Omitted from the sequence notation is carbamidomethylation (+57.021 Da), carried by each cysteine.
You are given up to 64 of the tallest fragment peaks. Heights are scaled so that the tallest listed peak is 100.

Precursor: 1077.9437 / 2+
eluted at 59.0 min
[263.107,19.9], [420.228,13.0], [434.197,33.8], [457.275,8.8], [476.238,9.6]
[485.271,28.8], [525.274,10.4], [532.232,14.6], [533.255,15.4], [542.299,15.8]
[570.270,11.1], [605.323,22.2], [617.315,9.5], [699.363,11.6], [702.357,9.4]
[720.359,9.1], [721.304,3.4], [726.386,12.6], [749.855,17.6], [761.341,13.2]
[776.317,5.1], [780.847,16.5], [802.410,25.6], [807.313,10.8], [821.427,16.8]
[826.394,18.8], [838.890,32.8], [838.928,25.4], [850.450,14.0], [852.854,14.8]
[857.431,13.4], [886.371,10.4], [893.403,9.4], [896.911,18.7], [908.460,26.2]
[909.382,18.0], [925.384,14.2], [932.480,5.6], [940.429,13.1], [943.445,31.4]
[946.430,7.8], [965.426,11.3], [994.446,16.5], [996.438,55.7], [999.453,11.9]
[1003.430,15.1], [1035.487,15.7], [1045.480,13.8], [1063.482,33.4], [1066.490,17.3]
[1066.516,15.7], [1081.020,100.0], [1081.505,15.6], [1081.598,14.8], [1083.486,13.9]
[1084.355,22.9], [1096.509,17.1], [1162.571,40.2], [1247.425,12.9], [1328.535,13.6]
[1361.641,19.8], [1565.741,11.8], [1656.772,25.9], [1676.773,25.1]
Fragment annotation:
m/z 821.427: y7+
m/z 908.460: y8+
m/z 1084.355: b9+
m/z 1247.425: b10+
Ranked matches:
- DDDHDDELEYSPFMGIEK: 60%

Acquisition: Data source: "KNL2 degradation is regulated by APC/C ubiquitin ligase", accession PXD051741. The analysed material came from Arabidopsis thaliana. Conditions of this sample: extract: IgG bead affinity purification, in-gel tryptic digest. The sample was digested using trypsin. Data acquired on maXis.